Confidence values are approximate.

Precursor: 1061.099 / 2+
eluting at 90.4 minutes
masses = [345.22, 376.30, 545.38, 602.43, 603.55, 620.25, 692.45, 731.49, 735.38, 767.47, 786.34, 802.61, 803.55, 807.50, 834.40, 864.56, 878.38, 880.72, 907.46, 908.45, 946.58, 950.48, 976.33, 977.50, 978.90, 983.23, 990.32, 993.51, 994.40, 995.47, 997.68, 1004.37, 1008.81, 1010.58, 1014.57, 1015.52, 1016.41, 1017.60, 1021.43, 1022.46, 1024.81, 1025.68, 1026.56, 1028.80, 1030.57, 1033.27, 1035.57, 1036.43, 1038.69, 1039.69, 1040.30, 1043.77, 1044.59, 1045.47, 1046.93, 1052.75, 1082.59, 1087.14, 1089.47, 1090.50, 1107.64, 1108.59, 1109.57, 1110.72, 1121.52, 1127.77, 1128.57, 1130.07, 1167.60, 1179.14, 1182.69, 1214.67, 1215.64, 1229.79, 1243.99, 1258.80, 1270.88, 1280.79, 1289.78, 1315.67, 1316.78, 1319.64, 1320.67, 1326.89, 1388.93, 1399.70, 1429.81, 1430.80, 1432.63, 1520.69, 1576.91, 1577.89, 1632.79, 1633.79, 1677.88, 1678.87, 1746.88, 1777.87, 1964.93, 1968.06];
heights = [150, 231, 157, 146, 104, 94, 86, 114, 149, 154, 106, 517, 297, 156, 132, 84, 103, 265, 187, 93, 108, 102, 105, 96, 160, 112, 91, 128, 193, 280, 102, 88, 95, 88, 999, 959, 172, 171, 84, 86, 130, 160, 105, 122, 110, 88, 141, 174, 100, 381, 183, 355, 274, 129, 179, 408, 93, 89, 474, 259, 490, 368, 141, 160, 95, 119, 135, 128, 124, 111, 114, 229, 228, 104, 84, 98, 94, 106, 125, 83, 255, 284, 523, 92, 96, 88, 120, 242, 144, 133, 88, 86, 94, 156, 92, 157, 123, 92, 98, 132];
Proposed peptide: [TMT6plex]-DVTFNTSLPDAEILK[TMT6plex] (confidence 0.99)
Molecular formula: C90[13C]8H159N19[15N]2O30
Explained intensity: 32%
Bonds covered: 13 of 14
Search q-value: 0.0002
Measured neutral mass: 2120.183 Da
Fragment assignments:
  1014.57 y7
  802.61 y5
  1107.64 b8
  1089.47 b8-H2O
  1108.59 b8 isotope
  803.55 y5 isotope
  1319.64 b10
  376.30 y1
  1214.67 y9
  994.40 b7
  907.46 b6
  545.38 b3
  345.22 b1
  602.43 y3
  1429.81 y11
  1127.77 y8
  731.49 y4
  1632.79 b13
  908.45 b6 isotope
  1677.88 y13
  1576.91 y12
  692.45 b4
  1577.89 y12 isotope
  1315.67 y10

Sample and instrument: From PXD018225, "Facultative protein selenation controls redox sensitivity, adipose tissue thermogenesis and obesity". The sample analysed here came from Mus musculus. For digestion, trypsin was used. Measured on LTQ Orbitrap Velos (CID). The fragment scans are low resolution (about ±0.5 m/z).